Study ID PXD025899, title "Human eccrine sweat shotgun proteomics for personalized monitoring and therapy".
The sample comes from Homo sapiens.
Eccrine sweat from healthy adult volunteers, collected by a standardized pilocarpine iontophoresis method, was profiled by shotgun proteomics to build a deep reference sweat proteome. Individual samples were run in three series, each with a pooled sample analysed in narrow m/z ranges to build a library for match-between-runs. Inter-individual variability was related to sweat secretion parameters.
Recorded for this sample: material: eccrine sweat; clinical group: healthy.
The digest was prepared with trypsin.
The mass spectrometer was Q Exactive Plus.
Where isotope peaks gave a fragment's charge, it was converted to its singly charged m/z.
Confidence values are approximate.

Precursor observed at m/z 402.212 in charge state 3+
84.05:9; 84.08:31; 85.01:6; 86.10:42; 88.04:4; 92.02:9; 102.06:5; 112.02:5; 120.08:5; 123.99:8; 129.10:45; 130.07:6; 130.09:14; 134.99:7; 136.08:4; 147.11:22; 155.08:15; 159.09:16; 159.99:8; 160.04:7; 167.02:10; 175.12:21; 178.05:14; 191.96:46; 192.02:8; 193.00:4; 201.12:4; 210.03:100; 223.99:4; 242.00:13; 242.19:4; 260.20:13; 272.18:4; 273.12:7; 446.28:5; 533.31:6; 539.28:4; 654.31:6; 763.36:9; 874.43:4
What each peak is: imm. E-H2O (84.05) | imm. K-NH3 (84.08) | imm. L/I (86.10) | imm. D (88.04) | a1+ (102.06) | y1-H2O+ (129.10) | y1-NH3+ (130.09) | y1+ (147.11) | imm. W (159.09) | y2-H2O+ (242.19) | y2+ (260.20) | y4+ (533.31) | b5-H2O+ (539.28) | b6-H2O+ (654.31) | y6+ (763.36) | y7-NH3+ (874.43)
Best candidate: EALKDDSWLK 0.99
Formula: C54H85N13O18 | Intensity explained: 42% | Backbone bonds with an ion: 4 of 9 | Taxon: Homo sapiens | Cleavage: one end was not made by the enzyme